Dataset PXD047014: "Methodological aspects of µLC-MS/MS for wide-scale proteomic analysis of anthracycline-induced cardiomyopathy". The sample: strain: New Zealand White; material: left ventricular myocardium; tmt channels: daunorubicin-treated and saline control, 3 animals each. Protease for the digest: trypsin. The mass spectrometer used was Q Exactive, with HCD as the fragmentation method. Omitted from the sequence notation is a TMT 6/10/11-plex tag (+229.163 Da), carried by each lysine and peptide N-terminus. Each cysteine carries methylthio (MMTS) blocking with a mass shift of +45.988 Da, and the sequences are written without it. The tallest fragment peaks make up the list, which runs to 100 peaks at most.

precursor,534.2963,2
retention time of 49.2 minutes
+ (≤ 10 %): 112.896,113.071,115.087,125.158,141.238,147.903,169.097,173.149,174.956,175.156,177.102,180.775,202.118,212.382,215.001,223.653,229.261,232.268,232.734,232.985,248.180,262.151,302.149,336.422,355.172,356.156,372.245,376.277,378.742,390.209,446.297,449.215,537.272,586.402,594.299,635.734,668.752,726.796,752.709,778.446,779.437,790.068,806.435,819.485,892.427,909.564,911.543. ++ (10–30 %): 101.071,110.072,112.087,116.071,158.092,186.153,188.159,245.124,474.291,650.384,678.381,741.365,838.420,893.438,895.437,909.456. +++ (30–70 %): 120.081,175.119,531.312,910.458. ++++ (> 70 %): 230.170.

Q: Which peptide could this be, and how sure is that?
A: PFGFQSR - confident

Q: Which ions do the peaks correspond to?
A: {"y(1)": 175.119, "y(2)": 262.151, "y(3)": 390.209, "y(4)": 537.272, "y(5)": 594.299, "y(6)": 741.365, "b(2)": 474.291, "b(3)": 531.312, "b(4)": 678.381, "b(5)": 806.435, "y(1)-NH3": 158.092, "y(2)-NH3": 245.124, "a(2)": 446.297, "a(4)": 650.384, "a(5)": 778.446, "immonium Q": 101.071, "immonium R-NH3": 112.087, "immonium F": 120.081, "tag ion": 230.170}

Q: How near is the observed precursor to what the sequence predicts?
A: The error is +1.7 ppm relative to the theoretical m/z of 534.2954.

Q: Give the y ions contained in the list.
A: y1, y2, y3, y4, y5 and y6.

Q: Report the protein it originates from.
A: LIM domain 7 (LMO7, A0A5F9CCE3), residues 1091 to 1097.